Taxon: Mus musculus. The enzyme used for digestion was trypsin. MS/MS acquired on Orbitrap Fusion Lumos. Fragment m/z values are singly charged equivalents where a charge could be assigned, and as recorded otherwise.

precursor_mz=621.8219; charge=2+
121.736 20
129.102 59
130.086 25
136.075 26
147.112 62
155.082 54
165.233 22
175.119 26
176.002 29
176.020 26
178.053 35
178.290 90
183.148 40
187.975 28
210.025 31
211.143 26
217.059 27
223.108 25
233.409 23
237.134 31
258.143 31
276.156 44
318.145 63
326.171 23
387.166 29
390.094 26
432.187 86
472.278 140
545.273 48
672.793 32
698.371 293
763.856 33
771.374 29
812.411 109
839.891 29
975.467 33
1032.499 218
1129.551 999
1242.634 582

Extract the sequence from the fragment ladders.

Since the precursor at m/z 621.8219 has charge 2+, its neutral mass is 1241.629 Da.

From the C-terminus, the y series, with water plus one proton (19.018) as its origin:
y1 147.112: +128.094 = K
y2 276.156: +129.044 = E
y4 472.278: +196.122 = perhaps P + V (order unknown)
y6 698.371: +226.093 = perhaps E + P (order unknown)
y7 812.411: +114.040 = N
y8 975.467: +163.056 = Y
y9 1032.499: +57.032 = G
y10 1129.551: +97.052 = P
Remainder from the last y ion to MH+: 113.09 = L/I

Series: b; read from: N-terminus; start: a proton (1.007):
b2 211.143: +210.136 = perhaps L/I + P (order unknown)
b? 545.273: +334.130 = a gap (residues unknown)
b? 771.374: +226.101 = perhaps E + P (order unknown)

These singly charged ions give only part of the sequence: LPGYN<gap 226.101><gap 196.122>EK. Each L may be isoleucine.

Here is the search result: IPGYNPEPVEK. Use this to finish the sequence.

226.101 Da is PE, whose residues add up to 226.095.
196.122 Da is PV, whose residues add up to 196.121.
Total: 1241.629 Da calculated, 1241.629 Da from the precursor.

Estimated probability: 99%
Annotation:
147.112  y1+
276.156  y2+
472.278  y4+
698.371  y6+
812.411  y7+
975.467  y8+
1032.499  y9+
1129.551  y10+
211.143  b2+
545.273  b5+
771.374  b7+
129.102  y1-H2O+
130.086  y1-NH3+
258.143  y2-H2O+
183.148  a2+
1242.634  prec+
155.082  int PG
318.145  int PGY
326.171  int EPV
432.187  int PGYN
136.075  imm. Y